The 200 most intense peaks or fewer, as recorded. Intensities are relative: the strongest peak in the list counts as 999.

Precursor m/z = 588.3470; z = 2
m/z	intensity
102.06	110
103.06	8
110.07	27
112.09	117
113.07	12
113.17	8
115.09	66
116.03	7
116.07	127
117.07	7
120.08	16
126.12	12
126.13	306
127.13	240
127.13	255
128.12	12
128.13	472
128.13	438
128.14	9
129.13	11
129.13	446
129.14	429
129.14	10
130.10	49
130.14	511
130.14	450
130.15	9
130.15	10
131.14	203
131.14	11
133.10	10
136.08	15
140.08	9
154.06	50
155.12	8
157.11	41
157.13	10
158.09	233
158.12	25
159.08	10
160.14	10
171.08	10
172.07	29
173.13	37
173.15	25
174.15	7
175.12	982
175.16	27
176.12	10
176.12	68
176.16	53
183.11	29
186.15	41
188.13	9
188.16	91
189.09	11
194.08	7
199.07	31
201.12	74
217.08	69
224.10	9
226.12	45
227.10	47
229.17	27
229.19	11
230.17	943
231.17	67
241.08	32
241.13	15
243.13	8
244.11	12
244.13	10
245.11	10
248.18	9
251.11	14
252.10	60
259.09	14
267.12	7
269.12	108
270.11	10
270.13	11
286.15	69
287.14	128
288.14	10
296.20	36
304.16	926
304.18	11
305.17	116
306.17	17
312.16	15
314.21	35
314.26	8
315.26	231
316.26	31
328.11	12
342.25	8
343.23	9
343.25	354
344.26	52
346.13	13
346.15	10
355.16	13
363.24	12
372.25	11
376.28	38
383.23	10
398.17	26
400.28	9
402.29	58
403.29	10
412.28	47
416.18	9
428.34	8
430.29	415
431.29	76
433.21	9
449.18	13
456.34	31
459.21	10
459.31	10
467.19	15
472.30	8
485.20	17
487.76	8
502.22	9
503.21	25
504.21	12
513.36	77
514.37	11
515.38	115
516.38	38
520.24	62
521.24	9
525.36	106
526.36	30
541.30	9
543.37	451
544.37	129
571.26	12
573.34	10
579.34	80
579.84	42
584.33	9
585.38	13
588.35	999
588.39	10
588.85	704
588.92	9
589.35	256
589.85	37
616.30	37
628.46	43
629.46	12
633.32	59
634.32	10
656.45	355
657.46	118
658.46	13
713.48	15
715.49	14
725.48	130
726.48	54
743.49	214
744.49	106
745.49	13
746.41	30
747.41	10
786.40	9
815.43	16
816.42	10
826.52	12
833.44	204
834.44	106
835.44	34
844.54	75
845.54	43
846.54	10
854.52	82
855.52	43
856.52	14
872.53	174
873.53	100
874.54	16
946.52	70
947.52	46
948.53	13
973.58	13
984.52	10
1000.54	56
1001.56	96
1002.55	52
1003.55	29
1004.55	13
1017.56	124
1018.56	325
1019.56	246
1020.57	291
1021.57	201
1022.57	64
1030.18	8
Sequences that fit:
* [TMT6plex]-LSILSEER: 0.99
Mods: a TMT 6/10/11-plex tag on the N-terminus | Chemical formula: C48[13C]4H91N12[15N]O17 | Calculated mass: 1174.6760 Da | Share of listed intensity explained: 81% | Bond coverage: 7 of 7 | Organism: Mus musculus | Residues the ladder does not order: none
Peak identities: Imm-E (102.06), Imm-E isotope (103.06), Imm-R-NH3 (112.09), tag reporter (126.12), tag reporter (126.13), tag reporter (127.13), tag reporter (127.13), tag reporter (128.12), tag reporter (128.13), tag reporter (128.13), tag reporter (128.14), tag reporter (129.13), tag reporter (129.13), tag reporter (129.14), tag reporter (129.14), tag reporter (130.14), tag reporter (130.14), tag reporter (130.15), tag reporter (130.15), tag reporter (131.14), tag reporter (131.14), y1-H2O (157.11), y1-NH3 (158.09), internal SI-CO (173.13), y1 (175.12), y1 isotope (176.12), internal SI-H2O (183.11), internal SE-CO (189.09), internal SE-H2O (199.07), internal SI (201.12), internal SE (217.08), cleaved tag (230.17), cleaved tag isotope (231.17), internal EE-H2O (241.08), internal EE (259.09), y2-H2O (286.15), y2-NH3 (287.14), y2-NH3 isotope (288.14), internal SIL-H2O (296.20), y2 (304.16), y2 isotope (305.17), y2 2nd isotope (306.17), internal SIL (314.21), a1 (315.26), a1 isotope (316.26), internal SEE-H2O (328.11), b1 (343.25), b1 isotope (344.26), internal SEE (346.13), a2 (402.29), a2 isotope (403.29), b2-H2O (412.28), y3-NH3 (416.18), b2 (430.29), b2 isotope (431.29), y3 (433.21), internal LSEE (459.21), y4-H2O (502.22), y4-NH3 (503.21), y4-NH3 isotope (504.21), a3 (515.38), a3 isotope (516.38), y4 (520.24), y4 isotope (521.24), b3-H2O (525.36), b3-H2O isotope (526.36), b3 (543.37), b3 isotope (544.37), p-H2O 2+ (579.34), p-H2O 2+ isotope (579.84), p 2+ (588.35), p 2+ isotope (588.85), p 2+ 2nd isotope (589.35), p 2+ 3rd isotope (589.85), y5-NH3 (616.30), a4 (628.46), a4 isotope (629.46), y5 (633.32), y5 isotope (634.32), b4 (656.45), b4 isotope (657.46), b4 2nd isotope (658.46), a5 (715.49), b5-H2O (725.48), b5-H2O isotope (726.48), b5 (743.49), b5 isotope (744.49), b5 2nd isotope (745.49), y6 (746.41), y6 isotope (747.41), y7-H2O (815.43), y7 (833.44), y7 isotope (834.44), y7 2nd isotope (835.44), a6 (844.54), a6 isotope (845.54), a6 2nd isotope (846.54), b6-H2O (854.52), b6-H2O isotope (855.52), b6-H2O 2nd isotope (856.52), b6 (872.53), b6 isotope (873.53), b6 2nd isotope (874.54)

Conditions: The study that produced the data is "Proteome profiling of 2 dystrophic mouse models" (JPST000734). Sample organism: Mus musculus. Sample conditions: strain: C57BL/6 background; material: tibialis anterior muscle; health: mixed: healthy and Duchenne muscular dystrophy models; time: 16 weeks of age; multiplexed genotypes: wild type, mdx, mdx52 (3 mice each); fraction: IEF fraction 56. Proteolytic enzyme: trypsin. Mass spectrometer Q Exactive, fragmentation HCD.